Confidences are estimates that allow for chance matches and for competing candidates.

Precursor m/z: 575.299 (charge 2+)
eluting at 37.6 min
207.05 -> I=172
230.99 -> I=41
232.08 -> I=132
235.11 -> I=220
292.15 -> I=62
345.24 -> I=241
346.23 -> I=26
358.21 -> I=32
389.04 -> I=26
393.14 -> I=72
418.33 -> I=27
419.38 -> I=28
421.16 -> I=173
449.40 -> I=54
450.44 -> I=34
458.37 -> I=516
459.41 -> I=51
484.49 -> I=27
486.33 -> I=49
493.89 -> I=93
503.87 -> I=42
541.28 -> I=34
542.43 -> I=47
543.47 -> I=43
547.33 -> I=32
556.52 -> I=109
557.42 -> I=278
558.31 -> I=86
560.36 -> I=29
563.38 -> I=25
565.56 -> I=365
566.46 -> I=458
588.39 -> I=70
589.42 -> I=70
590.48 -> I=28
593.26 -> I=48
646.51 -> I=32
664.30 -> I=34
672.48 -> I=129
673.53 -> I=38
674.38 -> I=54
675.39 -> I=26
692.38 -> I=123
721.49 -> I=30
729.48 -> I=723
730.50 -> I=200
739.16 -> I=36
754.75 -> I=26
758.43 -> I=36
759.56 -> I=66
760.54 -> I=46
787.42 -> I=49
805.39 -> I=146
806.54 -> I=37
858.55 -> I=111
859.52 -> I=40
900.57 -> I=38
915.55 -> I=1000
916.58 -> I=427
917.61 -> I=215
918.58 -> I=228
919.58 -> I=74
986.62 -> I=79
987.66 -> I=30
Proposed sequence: YAGEGDVILGR (secure, 99%)
Modified residues: none
Molecular formula: C50H80N14O17
Calculated monoisotopic mass: 1148.5826 Da
Matched intensity: 78%
Bonds covered: 9 of 10
Measured neutral mass: 1148.583 Da
Interpreted peaks:
y2+: 232.08
y3+: 345.24
y4+: 458.37
y5+: 557.42
y6+: 672.48
y7+: 729.48
y8+: 858.55
y9+: 915.55
y10+: 986.62
y10++: 493.89
b2+: 235.11
b3+: 292.15
b4+: 421.16
b6+: 593.26
b7+: 692.38
b8+: 805.39
b9+: 918.58
b7-H2O+: 674.38
b8-H2O+: 787.42
b9-H2O+: 900.57
a2+: 207.05
a4+: 393.14
prec-H2O++: 566.46
y4+ 13C: 459.41
y5+ 13C: 558.31
y6+ 13C: 673.53
b7-H2O+ 13C: 675.39
y7+ 13C: 730.50
b8+ 13C: 806.54
y8+ 13C: 859.52
y9+ 13C: 916.58
b9+ 13C: 919.58
y10+ 13C: 987.66

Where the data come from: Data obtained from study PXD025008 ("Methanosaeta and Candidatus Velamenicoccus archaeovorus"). Conditions of this sample: run type: fraction series; organism: Methanosaeta and Candidatus Velamenicoccus archaeovorus (enrichment culture); material: cells; medium: methanogenic medium with limonene as carbon source; extract: 10 000 S pellet (10kS cells); fraction: gel slice 02. Digestion was done with trypsin. Which instrument and fragmentation? LTQ Orbitrap Velos and CID. Fragment tolerance: 0.5 m/z.